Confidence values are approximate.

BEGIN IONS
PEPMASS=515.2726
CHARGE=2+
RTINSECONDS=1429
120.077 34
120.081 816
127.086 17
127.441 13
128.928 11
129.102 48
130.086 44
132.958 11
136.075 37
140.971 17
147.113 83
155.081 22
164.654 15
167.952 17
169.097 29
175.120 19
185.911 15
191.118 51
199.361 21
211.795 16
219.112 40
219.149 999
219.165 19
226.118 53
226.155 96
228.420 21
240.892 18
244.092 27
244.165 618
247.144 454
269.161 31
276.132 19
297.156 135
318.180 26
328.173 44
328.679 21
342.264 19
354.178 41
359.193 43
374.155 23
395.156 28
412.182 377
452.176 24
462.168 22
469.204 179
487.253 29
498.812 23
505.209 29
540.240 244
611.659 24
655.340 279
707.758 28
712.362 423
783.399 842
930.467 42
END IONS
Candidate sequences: {"VFAGPAQDPK": "confident, 99%"}
Mods: none
Calculated mass: 1028.5291 Da
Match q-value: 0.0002
Protein's organism: Candidatus Thiodictyon
Measured neutral mass: 1028.531 Da
Order not fixed by the main ion series: P5-A6
Peak identities: a2 219.149, y8 783.399, imm(F) 120.081, y2 244.165, b2 247.144, y7 712.362, int PAQD 412.182, y6 655.340, int PAQ 297.156, y2-H2O 226.155, y1 147.113, int AGP 226.118, int FA-CO 191.118, y1-H2O 129.102, y1-NH3 130.086, y6++ 328.173, y3 359.193, y9 930.467, int GPAQ 354.178, int FA 219.112, y4 487.253, int PA 169.097, int QD 244.092, b3 318.180, int GP 155.081, int FAG 276.132, int GP-CO 127.086

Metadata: The analysed material came from Candidatus Thiodictyon syntrophicum str. Cad16. Conditions of this sample: strain: Cad16T; genome: GCA_002813775.1; material: cells from in situ dialysis bag culture; medium: autotrophic Pfennig's medium II; setting: Lake Cadagno chemocline, in situ. Enzymatic digestion was performed using trypsin. Fragment spectra were generated by HCD and measured on Q Exactive.